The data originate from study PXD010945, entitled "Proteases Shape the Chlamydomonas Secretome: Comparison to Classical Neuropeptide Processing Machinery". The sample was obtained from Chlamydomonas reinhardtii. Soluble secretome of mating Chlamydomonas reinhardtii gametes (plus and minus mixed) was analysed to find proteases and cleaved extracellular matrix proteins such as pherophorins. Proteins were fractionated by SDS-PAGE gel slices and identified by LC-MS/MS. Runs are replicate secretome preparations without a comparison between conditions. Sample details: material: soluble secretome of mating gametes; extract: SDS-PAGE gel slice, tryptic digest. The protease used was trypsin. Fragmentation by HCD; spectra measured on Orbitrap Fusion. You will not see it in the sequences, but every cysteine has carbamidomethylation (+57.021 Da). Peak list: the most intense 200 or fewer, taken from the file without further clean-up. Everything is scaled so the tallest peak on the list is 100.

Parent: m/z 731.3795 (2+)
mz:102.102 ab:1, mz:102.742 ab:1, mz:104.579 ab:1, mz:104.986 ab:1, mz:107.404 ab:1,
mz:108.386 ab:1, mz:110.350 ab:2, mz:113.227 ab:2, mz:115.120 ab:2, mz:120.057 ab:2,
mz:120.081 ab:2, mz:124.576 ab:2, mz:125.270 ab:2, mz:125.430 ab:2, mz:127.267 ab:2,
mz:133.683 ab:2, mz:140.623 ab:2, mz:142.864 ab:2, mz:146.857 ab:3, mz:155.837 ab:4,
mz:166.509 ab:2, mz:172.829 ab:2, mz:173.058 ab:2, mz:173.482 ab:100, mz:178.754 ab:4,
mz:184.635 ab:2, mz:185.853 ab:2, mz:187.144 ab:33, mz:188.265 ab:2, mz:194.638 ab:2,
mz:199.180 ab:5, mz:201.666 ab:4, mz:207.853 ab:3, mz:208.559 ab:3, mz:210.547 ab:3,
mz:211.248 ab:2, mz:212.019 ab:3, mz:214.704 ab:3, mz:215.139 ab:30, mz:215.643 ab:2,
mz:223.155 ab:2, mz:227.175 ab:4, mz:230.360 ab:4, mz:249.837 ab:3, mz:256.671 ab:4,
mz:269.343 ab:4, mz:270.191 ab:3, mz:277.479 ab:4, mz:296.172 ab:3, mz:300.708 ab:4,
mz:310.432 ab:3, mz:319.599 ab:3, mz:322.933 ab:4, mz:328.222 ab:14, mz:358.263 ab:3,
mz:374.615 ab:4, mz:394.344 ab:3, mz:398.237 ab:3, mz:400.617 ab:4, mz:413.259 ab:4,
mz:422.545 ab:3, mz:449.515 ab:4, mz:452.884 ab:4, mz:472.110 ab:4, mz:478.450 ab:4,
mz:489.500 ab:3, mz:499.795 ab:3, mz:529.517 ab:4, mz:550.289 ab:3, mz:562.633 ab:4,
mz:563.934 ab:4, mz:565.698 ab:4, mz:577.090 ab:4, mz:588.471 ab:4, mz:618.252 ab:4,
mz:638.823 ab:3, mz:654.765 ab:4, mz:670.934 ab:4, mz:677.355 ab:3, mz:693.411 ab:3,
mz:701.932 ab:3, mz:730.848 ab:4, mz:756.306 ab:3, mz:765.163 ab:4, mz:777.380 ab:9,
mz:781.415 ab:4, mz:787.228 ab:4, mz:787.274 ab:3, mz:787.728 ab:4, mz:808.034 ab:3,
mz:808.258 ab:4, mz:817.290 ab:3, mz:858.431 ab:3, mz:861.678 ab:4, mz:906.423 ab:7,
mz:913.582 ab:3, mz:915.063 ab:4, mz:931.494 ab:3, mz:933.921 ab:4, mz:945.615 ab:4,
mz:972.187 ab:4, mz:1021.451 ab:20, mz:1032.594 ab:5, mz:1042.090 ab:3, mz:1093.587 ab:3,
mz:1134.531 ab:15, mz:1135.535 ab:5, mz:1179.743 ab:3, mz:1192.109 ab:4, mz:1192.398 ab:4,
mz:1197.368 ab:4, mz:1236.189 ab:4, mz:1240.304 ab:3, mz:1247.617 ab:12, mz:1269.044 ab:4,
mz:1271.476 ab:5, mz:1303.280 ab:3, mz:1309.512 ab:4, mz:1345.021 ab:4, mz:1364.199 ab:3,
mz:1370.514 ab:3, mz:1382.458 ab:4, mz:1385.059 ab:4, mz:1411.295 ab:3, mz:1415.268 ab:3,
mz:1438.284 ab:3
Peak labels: 777.380 [y7]; 906.423 [y8 +E]; 1021.451 [y9 +D]; 1134.531 [y10 +L]; 1247.617 [y11 +I]; 215.139 [b2 +TL]; 328.222 [b3 +I]; 187.144 [a2]; 1135.535 [y10+i]
Peptide call: TLILDEADEMLAK [90%]
Modified residues: none; Calculated monoisotopic mass: 1460.7432 Da; Error: +0.8 ppm; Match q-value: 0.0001; Protein match: RNA helicase (CHLRE_03g199647v5, A0A2K3DZM1); Measured neutral mass: 1460.744 Da; Stretches of unproven order: T1-L2, A7-K13